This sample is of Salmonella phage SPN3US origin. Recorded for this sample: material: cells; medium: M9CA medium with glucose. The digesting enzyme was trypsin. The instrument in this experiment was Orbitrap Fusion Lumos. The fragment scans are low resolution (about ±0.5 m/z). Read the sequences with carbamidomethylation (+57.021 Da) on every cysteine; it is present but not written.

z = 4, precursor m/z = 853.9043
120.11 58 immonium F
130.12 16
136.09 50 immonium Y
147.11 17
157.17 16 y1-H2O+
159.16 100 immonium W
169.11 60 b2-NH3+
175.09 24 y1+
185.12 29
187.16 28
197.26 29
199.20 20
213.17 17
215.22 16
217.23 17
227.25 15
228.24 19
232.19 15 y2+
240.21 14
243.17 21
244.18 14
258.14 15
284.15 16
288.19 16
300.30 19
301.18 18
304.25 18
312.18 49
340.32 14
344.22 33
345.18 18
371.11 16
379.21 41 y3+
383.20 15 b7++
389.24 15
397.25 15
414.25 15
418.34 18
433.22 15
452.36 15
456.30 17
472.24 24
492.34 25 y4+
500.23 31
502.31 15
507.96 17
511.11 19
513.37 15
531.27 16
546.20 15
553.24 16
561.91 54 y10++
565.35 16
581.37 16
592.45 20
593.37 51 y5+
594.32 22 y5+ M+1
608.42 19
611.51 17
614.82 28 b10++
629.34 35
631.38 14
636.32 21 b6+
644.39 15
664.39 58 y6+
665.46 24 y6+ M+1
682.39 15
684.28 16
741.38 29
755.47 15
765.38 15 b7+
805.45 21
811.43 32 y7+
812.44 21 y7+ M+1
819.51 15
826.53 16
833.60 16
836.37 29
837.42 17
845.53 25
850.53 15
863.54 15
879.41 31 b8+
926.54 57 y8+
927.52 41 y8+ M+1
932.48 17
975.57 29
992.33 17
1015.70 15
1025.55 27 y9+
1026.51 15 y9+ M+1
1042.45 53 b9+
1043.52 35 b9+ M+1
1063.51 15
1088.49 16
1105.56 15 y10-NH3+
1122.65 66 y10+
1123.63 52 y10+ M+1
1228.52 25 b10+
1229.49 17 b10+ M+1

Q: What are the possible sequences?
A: GQEHALENYWPVM(ox)GVEFSEAPVDFATLFGR
Conf.: 0.99

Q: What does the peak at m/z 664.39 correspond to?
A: Identity of m/z 664.39: y6+ - the last 6 residues (ATLFGR), charge 1+.

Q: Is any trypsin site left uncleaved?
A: It has none.